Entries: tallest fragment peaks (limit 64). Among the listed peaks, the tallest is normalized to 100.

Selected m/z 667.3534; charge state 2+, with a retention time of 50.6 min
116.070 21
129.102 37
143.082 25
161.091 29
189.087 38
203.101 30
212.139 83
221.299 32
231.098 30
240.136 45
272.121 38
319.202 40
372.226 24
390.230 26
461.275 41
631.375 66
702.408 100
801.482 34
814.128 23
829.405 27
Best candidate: STTENVAGIAATAK
Match confidence: high
Error: +2.8 ppm
Intensity explained: 71%
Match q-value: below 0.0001
Protein: Aminotransferase, class V (SPD_0776, A0A0H2ZMD8)
Position in protein: 235-248
Taxon: Streptococcus pneumoniae
Measured neutral mass: 1332.692 Da
Order not shown by the fragments: S1-T2, T3-N5, G8-I9, T12-K14
Identified fragments:
  702.408 y8
  631.375 y7
  461.275 y5
  319.202 y3
  189.087 b2
  272.121 b3-H2O
  129.102 y1-H2O
  801.482 y9
  231.098 int(TE)
  203.101 int(TT)
  161.091 a2
  390.230 y4
  143.082 int(AA)
  372.226 y4-H2O

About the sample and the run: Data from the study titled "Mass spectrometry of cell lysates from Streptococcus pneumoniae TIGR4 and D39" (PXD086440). Species in the dataset: Streptococcus pneumoniae TIGR4 and Streptococcus pneumoniae D39. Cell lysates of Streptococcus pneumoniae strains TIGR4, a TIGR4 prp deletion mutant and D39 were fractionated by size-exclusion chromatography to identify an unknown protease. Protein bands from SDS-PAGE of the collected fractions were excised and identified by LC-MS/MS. Conditions of this sample: strain: D39; genotype: wild type; material: cell lysate; extract: size-exclusion fractions 4-5, >10 kDa, SDS-PAGE band. Enzyme: trypsin. The experiment used Q Exactive HF as its mass spectrometer.